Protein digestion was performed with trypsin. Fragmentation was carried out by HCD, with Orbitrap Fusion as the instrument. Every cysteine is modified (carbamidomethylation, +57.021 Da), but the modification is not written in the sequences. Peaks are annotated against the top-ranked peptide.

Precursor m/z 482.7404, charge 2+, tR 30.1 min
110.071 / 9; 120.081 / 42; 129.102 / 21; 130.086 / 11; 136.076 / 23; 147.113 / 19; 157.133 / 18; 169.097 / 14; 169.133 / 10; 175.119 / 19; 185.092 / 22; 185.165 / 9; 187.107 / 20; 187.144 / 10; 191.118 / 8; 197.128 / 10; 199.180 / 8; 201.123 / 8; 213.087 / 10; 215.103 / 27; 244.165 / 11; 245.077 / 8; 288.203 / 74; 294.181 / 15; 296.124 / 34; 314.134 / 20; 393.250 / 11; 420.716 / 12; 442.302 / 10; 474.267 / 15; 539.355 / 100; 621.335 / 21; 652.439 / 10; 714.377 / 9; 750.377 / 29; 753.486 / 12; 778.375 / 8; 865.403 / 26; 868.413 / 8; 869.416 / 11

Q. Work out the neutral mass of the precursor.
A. 963.466 Da, where the mass equals 2 times (m/z − 1.00728).

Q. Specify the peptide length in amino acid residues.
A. 8 residues.

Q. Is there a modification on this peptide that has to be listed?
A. Modifications to report: none.

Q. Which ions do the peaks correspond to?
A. {"y1+": 175.119, "y2+": 288.203, "y4+": 474.267, "y5+": 621.335, "y6+": 750.377, "y7+": 865.403, "b2+": 215.103, "a2+": 187.107, "immonium F": 120.081}

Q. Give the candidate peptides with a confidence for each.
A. {"VDEFADIR": "secure, 99%"}

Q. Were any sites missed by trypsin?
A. No site was missed.

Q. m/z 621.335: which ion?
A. At m/z 621.335: y5+, corresponding to the last 5 residues (FADIR), charge 1+.

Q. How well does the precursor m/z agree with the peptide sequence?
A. Theory gives m/z 482.7404; the error is then +0.1 ppm.